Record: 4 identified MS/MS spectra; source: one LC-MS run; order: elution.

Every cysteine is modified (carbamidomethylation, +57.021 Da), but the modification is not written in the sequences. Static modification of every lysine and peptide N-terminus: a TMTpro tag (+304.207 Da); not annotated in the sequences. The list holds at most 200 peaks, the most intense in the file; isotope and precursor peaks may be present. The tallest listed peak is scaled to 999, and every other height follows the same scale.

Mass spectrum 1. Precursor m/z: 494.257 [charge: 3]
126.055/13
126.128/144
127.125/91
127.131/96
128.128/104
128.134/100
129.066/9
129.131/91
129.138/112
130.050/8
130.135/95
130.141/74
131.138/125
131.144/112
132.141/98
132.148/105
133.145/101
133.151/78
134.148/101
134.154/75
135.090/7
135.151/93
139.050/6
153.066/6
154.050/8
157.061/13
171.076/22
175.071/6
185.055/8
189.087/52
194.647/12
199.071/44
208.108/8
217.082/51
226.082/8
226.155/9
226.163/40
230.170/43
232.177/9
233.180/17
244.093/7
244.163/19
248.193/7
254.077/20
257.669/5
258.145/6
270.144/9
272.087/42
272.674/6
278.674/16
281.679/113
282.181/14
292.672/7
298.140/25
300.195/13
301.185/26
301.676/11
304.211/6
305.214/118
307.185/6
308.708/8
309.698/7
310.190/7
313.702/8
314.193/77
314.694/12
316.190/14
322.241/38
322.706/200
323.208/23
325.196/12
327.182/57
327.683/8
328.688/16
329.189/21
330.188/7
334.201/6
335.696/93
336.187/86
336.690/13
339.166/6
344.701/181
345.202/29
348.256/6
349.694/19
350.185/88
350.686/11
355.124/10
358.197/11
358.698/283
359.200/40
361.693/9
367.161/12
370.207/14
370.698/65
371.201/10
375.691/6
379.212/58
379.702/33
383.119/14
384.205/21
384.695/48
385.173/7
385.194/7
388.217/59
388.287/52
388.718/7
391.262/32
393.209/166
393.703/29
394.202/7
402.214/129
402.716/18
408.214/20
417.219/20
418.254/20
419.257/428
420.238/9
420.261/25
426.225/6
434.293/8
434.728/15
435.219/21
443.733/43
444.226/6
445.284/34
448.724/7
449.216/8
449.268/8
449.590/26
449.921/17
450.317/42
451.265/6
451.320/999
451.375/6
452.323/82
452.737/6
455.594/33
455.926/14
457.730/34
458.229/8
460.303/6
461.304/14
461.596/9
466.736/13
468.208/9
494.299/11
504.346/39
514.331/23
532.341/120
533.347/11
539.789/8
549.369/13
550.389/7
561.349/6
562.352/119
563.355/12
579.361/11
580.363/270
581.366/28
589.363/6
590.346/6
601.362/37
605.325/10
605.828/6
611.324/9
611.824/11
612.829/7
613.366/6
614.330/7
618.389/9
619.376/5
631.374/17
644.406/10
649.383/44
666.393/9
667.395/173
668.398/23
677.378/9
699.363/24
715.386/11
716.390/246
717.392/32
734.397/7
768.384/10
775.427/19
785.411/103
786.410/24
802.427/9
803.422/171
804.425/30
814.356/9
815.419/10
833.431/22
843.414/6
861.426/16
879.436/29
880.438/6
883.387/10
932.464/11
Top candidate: NLS(ph)DSEK
Conf.: 0.99
Modified residues: phosphorylation on S3
Molecular formula: C47[13C]14H104N11[15N]4O24P
Calculated monoisotopic mass: 1479.7467 Da
Backbone bonds with an ion: 5 of 6
Species: Homo sapiens
Order taken from the database: S3-D4
Marked peaks: 451.320 y1+; 226.163 y1++; 580.363 y2+; 667.395 y3+; 334.201 y3++; 419.257 b1+; 532.341 b2+; 434.293 y1-NH3+; 562.352 y2-H2O+; 281.679 y2-H2O++; 649.383 y3-H2O+; 325.196 y3-H2O++; 426.225 y5-H3PO4++; 514.331 b2-H2O+; 601.362 b3-H3PO4+; 716.390 b4-H3PO4+; 803.422 b5-H3PO4+; 883.387 b5-H2O+; 932.464 b6-H3PO4+; 391.262 a1+; 504.346 a2+; 461.596 prec-H3PO4+++; 189.087 int. SE-CO; 199.071 int. SE-H2O; 217.082 int. SE; 305.214 intact tag; 126.128 reporter; 127.125 reporter; 127.131 reporter; 128.128 reporter; 128.134 reporter; 129.131 reporter; 129.138 reporter; 130.135 reporter; 130.141 reporter; 131.138 reporter; 131.144 reporter; 132.141 reporter; 132.148 reporter; 133.145 reporter; 133.151 reporter; 134.148 reporter; 134.154 reporter; 135.151 reporter; 282.181 y2-H2O++ 13C; 420.261 b1+ 13C; 452.323 y1+ 13C; 533.347 b2+ 13C; 563.355 y2-H2O+ 13C; 581.366 y2+ 13C; 668.398 y3+ 13C; 717.392 b4-H3PO4+ 13C; 804.425 b5-H3PO4+ 13C

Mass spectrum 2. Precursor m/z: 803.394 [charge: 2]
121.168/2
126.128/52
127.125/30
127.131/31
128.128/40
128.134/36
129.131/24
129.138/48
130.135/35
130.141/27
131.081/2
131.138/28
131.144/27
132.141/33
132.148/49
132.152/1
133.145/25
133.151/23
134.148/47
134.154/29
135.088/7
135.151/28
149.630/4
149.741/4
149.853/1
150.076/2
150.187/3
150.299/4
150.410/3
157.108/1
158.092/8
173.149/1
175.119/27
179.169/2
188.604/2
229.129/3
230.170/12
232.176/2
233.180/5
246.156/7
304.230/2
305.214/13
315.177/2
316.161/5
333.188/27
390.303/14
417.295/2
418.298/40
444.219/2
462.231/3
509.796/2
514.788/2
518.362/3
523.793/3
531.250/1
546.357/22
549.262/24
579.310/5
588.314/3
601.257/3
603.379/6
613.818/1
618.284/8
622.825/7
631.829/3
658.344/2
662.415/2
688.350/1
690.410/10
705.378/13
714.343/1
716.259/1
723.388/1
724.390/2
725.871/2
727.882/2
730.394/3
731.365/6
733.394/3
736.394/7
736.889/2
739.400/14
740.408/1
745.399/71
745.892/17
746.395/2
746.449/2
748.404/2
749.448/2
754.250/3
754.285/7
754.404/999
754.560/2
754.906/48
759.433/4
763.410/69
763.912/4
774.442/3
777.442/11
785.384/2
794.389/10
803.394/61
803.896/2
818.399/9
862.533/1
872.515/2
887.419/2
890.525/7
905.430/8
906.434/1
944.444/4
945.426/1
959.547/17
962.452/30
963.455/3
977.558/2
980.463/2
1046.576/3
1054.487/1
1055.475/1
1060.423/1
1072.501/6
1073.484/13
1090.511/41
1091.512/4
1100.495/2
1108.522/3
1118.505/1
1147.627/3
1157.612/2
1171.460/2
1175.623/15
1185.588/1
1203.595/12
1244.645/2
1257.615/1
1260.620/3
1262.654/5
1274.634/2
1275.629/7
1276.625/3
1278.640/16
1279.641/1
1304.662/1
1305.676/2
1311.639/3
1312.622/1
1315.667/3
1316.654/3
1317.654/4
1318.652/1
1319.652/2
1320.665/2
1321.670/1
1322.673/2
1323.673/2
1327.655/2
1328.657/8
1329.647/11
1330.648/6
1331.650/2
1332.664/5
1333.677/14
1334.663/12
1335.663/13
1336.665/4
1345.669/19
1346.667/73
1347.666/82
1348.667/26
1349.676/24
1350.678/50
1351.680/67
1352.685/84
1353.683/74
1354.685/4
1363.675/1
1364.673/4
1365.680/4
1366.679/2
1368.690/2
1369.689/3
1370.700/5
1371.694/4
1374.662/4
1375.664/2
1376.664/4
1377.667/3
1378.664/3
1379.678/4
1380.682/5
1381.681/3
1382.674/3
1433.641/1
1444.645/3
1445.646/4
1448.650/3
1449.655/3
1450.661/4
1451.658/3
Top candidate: LQGSSLS(ph)SESAR
Conf.: 0.90
Modified residues: phosphorylation on S7
Molecular formula: C56[13C]7H110N17[15N]2O27P
Calculated monoisotopic mass: 1604.7732 Da
Backbone bonds with an ion: 11 of 11
Species: Homo sapiens
Order taken from the database: none
Marked peaks: 175.119 y1+; 246.156 y2+; 333.188 y3+; 462.231 y4+; 549.262 y5+; 716.259 y6+; 1060.423 y10+; 418.298 b1+; 546.357 b2+; 603.379 b3+; 690.410 b4+; 777.442 b5+; 890.525 b6+; 157.108 y1-H2O+; 158.092 y1-NH3+; 229.129 y2-NH3+; 315.177 y3-H2O+; 316.161 y3-NH3+; 444.219 y4-H2O+; 531.250 y5-H2O+; 618.284 y6-H3PO4+; 731.365 y7-H3PO4+; 818.399 y8-H3PO4+; 905.430 y9-H3PO4+; 962.452 y10-H3PO4+; 1090.511 y11-H3PO4+; 1171.460 y11-NH3+; 759.433 b5-H2O+; 872.515 b6-H2O+; 959.547 b7-H3PO4+; 1046.576 b8-H3PO4+; 1175.623 b9-H3PO4+; 1262.654 b10-H3PO4+; 390.303 a1+; 518.362 a2+; 662.415 a4+; 749.448 a5+; 862.533 a6+; 754.404 prec-H3PO4++; 794.389 prec-H2O++; 803.394 prec++; 305.214 intact tag; 126.128 reporter; 127.125 reporter; 127.131 reporter; 128.128 reporter; 128.134 reporter; 129.131 reporter; 129.138 reporter; 130.135 reporter; 130.141 reporter; 131.138 reporter; 131.144 reporter; 132.141 reporter; 132.148 reporter; 132.152 reporter; 133.145 reporter; 133.151 reporter; 134.148 reporter; 134.154 reporter; 135.151 reporter; 754.906 prec-H3PO4++ 13C; 803.896 prec++ 13C; 906.434 y9-H3PO4+ 13C; 963.455 y10-H3PO4+ 13C; 1091.512 y11-H3PO4+ 13C

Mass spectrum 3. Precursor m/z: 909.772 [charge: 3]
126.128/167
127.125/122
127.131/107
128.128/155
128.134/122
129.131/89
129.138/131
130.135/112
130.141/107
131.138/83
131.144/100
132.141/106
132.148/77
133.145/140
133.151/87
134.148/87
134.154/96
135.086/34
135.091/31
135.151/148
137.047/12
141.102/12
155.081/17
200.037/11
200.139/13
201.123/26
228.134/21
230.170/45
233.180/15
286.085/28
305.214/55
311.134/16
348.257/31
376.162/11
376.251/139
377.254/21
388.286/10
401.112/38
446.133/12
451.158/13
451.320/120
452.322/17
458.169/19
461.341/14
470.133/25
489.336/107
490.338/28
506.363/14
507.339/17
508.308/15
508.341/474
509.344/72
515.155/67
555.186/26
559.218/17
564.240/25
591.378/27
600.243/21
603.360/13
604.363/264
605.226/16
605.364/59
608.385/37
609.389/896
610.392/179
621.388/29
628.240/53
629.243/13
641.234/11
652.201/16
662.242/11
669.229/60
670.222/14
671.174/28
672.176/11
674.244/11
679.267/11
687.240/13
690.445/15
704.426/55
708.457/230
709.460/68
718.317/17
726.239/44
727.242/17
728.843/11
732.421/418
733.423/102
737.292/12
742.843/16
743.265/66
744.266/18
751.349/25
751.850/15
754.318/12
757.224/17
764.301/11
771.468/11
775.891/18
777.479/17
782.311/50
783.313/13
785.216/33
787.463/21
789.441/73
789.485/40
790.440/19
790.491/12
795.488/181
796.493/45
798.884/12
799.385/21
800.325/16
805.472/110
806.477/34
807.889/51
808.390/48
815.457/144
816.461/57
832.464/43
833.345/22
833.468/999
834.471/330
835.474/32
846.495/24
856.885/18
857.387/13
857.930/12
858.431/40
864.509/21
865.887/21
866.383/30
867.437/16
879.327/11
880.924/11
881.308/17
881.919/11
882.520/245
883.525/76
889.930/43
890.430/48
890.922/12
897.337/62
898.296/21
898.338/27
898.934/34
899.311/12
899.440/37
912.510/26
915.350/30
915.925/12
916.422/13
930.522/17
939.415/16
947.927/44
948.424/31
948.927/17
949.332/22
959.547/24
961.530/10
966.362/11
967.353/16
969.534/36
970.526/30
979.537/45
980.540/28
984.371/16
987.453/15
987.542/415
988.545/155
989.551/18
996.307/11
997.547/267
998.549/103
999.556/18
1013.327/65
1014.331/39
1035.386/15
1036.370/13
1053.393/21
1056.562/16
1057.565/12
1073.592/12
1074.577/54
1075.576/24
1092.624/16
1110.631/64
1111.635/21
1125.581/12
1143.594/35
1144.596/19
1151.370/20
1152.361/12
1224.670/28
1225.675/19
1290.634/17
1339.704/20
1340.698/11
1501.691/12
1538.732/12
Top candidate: ALDQTPGSS(ph)M(ox)DNLDSSVTGK
Conf.: 0.95
Modified residues: phosphorylation on S9 and oxidation on M10
Molecular formula: C97[13C]14H186N25[15N]4O45PS
Calculated monoisotopic mass: 2726.2967 Da
Backbone bonds with an ion: 18 of 19
Species: Homo sapiens
Order taken from the database: S9-M10
Marked peaks: 451.320 y1+; 508.341 y2+; 609.389 y3+; 708.457 y4+; 795.488 y5+; 882.520 y6+; 997.547 y7+; 1110.631 y8+; 1224.670 y9+; 1339.704 y10+; 947.927 y15++; 376.251 b1+; 489.336 b2+; 604.363 b3+; 732.421 b4+; 833.468 b5+; 930.522 b6+; 987.542 b7+; 1074.577 b8+; 591.378 y3-H2O+; 690.445 y4-H2O+; 777.479 y5-H2O+; 864.509 y6-H2O+; 979.537 y7-H2O+; 1092.624 y8-H2O+; 898.934 y15-H3PO4++; 915.925 y15-CH4SO++; 939.415 y15-NH3++; 815.457 b5-H2O+; 912.510 b6-H2O+; 969.534 b7-H2O+; 1056.562 b8-H2O+; 1143.594 b9-H3PO4+; 1290.634 b10-H3PO4+; 348.257 a1+; 461.341 a2+; 704.426 a4+; 805.472 a5+; 959.547 a7+; 155.081 int. PG; 200.139 int. NL-CO; 201.123 int. VT; 228.134 int. NL; 671.174 int. PGSS(ph)M(ox)D; 305.214 intact tag; 126.128 reporter; 127.125 reporter; 127.131 reporter; 128.128 reporter; 128.134 reporter; 129.131 reporter; 129.138 reporter; 130.135 reporter; 130.141 reporter; 131.138 reporter; 131.144 reporter; 132.141 reporter; 132.148 reporter; 133.145 reporter; 133.151 reporter; 134.148 reporter; 134.154 reporter; 135.151 reporter; 377.254 b1+ 13C; 452.322 y1+ 13C; 490.338 b2+ 13C; 509.344 y2+ 13C; 605.364 b3+ 13C; 610.392 y3+ 13C; 672.176 int. PGSS(ph)M(ox)D 13C; 709.460 y4+ 13C; 733.423 b4+ 13C; 796.493 y5+ 13C; 806.477 a5+ 13C; 816.461 b5-H2O+ 13C; 834.471 b5+ 13C; 835.474 b5+ 13C2; 883.525 y6+ 13C; 899.440 y15-H3PO4++ 13C; 916.422 y15-CH4SO++ 13C; 948.424 y15++ 13C; 948.927 y15++ 13C2; 980.540 y7-H2O+ 13C; 988.545 b7+ 13C; 989.551 b7+ 13C2; 998.549 y7+ 13C; 999.556 y7+ 13C2; 1057.565 b8-H2O+ 13C; 1075.576 b8+ 13C; 1111.635 y8+ 13C; 1144.596 b9-H3PO4+ 13C; 1225.675 y9+ 13C; 1340.698 y10+ 13C

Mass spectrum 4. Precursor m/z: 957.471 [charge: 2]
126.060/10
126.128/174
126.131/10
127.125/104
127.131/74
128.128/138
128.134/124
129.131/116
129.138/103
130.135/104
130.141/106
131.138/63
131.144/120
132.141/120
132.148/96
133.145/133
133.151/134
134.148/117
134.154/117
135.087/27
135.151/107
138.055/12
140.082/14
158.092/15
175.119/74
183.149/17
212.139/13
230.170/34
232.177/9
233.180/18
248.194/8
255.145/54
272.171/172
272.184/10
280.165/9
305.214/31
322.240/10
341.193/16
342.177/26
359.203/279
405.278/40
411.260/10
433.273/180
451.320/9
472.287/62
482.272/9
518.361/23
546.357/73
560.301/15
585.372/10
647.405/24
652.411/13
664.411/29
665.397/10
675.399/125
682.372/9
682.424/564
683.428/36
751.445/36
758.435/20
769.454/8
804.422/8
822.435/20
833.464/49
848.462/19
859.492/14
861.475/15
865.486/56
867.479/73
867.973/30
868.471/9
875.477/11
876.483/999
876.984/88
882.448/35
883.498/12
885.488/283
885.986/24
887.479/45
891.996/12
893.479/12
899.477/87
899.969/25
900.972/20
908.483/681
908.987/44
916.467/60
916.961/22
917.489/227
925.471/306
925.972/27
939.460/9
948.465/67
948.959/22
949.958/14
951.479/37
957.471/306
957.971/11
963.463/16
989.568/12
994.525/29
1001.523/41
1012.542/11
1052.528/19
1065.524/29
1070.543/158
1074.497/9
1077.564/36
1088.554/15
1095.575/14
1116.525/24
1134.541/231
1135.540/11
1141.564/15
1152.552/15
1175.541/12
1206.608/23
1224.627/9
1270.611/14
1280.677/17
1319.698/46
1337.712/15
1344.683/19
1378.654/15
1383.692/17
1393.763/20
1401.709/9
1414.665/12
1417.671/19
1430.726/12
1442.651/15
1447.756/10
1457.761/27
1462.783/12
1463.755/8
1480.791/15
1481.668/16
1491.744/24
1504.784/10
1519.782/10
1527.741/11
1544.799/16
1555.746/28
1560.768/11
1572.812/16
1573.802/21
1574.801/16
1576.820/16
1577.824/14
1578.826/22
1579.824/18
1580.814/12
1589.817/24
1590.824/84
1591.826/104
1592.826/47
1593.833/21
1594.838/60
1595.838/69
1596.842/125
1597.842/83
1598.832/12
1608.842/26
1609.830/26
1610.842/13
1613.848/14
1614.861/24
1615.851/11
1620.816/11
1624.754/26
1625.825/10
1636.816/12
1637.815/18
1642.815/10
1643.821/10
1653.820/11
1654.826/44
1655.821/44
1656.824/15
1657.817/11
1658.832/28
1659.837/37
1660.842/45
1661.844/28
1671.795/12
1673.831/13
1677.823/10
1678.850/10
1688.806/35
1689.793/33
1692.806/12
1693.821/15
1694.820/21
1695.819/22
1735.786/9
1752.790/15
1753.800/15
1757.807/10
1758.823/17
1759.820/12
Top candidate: QLEM(ox)ENS(ph)PLLSPR
Conf.: 0.99
Modified residues: oxidation on M4 and phosphorylation on S7
Molecular formula: C72[13C]7H134N19[15N]2O29PS
Calculated monoisotopic mass: 1912.9290 Da
Backbone bonds with an ion: 12 of 12
Species: Homo sapiens
Order taken from the database: none
Marked peaks: 175.119 y1+; 272.171 y2+; 359.203 y3+; 472.287 y4+; 585.372 y5+; 682.424 y6+; 963.463 y8+; 1481.668 y12+; 433.273 b1+; 546.357 b2+; 675.399 b3+; 822.435 b4+; 951.479 b5+; 1065.524 b6+; 1442.651 b9+; 1555.746 b10+; 158.092 y1-NH3+; 255.145 y2-NH3+; 341.193 y3-H2O+; 342.177 y3-NH3+; 664.411 y6-H2O+; 665.397 y6-NH3+; 751.445 y7-H3PO4+; 865.486 y8-H3PO4+; 994.525 y9-H3PO4+; 1074.497 y9-H2O+; 1141.564 y10-H3PO4+; 1175.541 y10-CH4SO+; 1270.611 y11-H3PO4+; 1383.692 y12-H3PO4+; 1417.671 y12-CH4SO+; 758.435 b4-CH4SO+; 804.422 b4-H2O+; 887.479 b5-CH4SO+; 1001.523 b6-CH4SO+; 1134.541 b7-H3PO4+; 1344.683 b9-H3PO4+; 1378.654 b9-CH4SO+; 1457.761 b10-H3PO4+; 1491.744 b10-CH4SO+; 1544.799 b11-H3PO4+; 1624.754 b11-H2O+; 405.278 a1+; 518.361 a2+; 647.405 a3+; 1414.665 a9+; 1527.741 a10+; 908.483 prec-H3PO4++; 925.471 prec-CH4SO++; 948.465 prec-H2O++; 957.471 prec++; 411.260 int. PLLS; 305.214 intact tag; 126.128 reporter; 126.131 reporter; 127.125 reporter; 127.131 reporter; 128.128 reporter; 128.134 reporter; 129.131 reporter; 129.138 reporter; 130.135 reporter; 130.141 reporter; 131.138 reporter; 131.144 reporter; 132.141 reporter; 132.148 reporter; 133.145 reporter; 133.151 reporter; 134.148 reporter; 134.154 reporter; 135.151 reporter; 683.428 y6+ 13C; 908.987 prec-H3PO4++ 13C; 925.972 prec-CH4SO++ 13C; 948.959 prec-H2O++ 13C; 957.971 prec++ 13C; 1135.540 b7-H3PO4+ 13C

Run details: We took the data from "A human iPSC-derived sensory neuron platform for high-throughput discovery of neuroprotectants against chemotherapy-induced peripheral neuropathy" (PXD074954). The sample was obtained from Homo sapiens. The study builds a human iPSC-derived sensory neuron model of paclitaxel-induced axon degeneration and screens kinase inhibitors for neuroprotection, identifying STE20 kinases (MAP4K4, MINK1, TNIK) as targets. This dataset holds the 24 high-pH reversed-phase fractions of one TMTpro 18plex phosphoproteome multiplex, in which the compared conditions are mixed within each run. Experimental condition: run type: fraction series; extract: Fe-NTA phosphopeptide enrichment; fraction: 14. The protease here was trypsin. Spectra were acquired by HCD fragmentation; the instrument was Orbitrap Ascend.